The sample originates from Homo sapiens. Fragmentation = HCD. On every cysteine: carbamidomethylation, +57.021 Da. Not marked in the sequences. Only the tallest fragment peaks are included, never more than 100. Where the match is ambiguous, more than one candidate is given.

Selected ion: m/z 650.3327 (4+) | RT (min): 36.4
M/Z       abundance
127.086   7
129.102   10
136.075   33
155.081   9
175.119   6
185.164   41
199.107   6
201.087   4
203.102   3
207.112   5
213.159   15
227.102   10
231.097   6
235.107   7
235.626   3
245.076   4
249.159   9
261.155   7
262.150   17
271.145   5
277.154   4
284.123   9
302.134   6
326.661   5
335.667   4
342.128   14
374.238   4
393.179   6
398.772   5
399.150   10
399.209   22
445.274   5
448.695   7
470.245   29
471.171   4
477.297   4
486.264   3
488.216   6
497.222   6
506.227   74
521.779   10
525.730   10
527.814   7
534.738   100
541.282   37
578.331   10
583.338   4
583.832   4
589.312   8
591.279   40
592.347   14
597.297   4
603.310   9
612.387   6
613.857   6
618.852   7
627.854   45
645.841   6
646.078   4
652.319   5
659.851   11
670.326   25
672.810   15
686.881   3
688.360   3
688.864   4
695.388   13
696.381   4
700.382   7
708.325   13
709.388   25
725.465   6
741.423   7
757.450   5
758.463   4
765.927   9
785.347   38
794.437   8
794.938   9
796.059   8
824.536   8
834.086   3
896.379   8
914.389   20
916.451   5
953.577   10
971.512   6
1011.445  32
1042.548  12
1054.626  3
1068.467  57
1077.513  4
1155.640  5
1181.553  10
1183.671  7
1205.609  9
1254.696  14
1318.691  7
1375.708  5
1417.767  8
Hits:
#1 ELRGRIVETEAYLGPEDEAAHSR, strong
Mods: none
Formula: C110H176N34O39
Calculated monoisotopic mass: 2597.2834 Da
Protein: DNA-3-methyladenine glycosylase (MPG, P29372)
Taxon: Homo sapiens
Stretches of unproven order: E1-E10
Ion assignments:
127.086 internal-GP-CO
136.075 imm Y
155.081 internal-GP
175.119 y1
185.164 internal-IV-CO
199.107 internal-PE-CO
201.087 internal-EA
203.102 internal-ET-CO
207.112 internal-AY-CO
213.159 internal-IV
227.102 internal-PE
231.097 internal-ET
235.107 internal-AY
235.626 y4^2
245.076 internal-ED
249.159 internal-YL-CO
262.150 y2
271.145 y5^2
277.154 internal-YL
284.123 internal-GPE
302.134 internal-TEA
326.661 y6-H2O^2
335.667 y6^2
342.128 internal-PED
393.179 y7^2
399.150 internal-GPED
399.209 y3
448.695 y8-H2O^2
470.245 y4
471.171 internal-PEDE
497.222 y9-H2O^2
506.227 y9^2
525.730 y10-H2O^2
534.738 y10^2
541.282 y5
591.279 y11^2
646.078 p-NH3^4
652.319 y6-H2O
670.326 y6
672.810 y12^2
708.325 y13^2
785.347 y7
896.379 y8-H2O
914.389 y8
1011.445 y9
1068.467 y10
1181.553 y11